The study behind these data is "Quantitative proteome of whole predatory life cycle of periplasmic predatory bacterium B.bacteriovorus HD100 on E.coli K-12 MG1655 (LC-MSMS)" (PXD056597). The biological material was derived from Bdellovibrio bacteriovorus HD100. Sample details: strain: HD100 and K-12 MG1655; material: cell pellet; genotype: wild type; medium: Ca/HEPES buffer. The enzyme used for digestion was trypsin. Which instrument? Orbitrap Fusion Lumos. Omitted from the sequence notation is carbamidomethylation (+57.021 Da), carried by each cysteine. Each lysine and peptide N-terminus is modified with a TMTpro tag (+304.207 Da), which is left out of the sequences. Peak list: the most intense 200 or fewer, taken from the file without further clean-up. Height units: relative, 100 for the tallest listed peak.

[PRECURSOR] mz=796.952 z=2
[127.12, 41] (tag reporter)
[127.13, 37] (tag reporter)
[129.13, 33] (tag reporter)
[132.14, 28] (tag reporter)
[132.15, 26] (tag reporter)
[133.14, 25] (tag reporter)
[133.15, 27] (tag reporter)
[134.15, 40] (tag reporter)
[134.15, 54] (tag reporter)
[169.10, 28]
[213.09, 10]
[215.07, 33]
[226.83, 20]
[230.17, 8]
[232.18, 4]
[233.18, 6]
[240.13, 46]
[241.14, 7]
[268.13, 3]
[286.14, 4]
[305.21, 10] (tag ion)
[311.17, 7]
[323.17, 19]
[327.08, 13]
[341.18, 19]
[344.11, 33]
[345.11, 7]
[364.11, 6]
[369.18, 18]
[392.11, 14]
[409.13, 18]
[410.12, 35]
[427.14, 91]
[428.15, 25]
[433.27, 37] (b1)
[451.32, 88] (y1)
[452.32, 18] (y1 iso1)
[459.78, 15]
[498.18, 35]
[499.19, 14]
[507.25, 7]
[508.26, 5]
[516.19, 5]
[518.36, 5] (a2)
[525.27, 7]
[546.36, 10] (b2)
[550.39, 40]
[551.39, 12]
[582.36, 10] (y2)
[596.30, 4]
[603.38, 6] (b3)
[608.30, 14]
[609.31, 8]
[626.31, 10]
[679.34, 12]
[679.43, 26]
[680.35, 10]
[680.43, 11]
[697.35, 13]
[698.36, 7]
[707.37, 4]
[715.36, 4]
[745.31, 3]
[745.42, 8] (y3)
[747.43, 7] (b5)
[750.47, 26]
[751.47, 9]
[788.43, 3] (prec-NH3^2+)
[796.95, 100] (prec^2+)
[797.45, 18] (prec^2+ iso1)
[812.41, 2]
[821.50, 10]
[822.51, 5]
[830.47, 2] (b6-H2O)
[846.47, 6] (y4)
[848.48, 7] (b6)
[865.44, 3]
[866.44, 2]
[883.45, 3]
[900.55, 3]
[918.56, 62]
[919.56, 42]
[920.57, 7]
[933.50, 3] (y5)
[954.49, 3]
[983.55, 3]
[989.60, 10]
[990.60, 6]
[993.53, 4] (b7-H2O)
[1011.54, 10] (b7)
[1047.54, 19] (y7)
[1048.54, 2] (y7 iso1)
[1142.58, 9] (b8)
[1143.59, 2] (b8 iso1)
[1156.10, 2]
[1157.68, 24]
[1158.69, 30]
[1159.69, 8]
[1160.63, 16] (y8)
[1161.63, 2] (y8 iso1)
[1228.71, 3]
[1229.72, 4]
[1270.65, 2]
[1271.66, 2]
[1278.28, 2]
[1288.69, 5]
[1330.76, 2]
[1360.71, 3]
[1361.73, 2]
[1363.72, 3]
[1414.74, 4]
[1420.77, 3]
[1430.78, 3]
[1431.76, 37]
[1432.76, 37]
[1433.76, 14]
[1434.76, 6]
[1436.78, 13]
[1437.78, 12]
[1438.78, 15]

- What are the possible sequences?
  QIGGSTYMK
P(correct): 99%
Other contenders: nothing close

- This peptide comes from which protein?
  Outer membrane receptor for transport of vitamin B12, E colicins, and bacteriophage BF23 (btuB, Q6MHH3), residues 256 to 264.

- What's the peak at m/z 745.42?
  Identity of m/z 745.42: y3 - the last 3 residues (YMK), charge 1+.

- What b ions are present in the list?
  b1, b2, b3, b5, b6, b7 and b8.

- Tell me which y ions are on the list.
  y1, y2, y3, y4, y5, y7 and y8.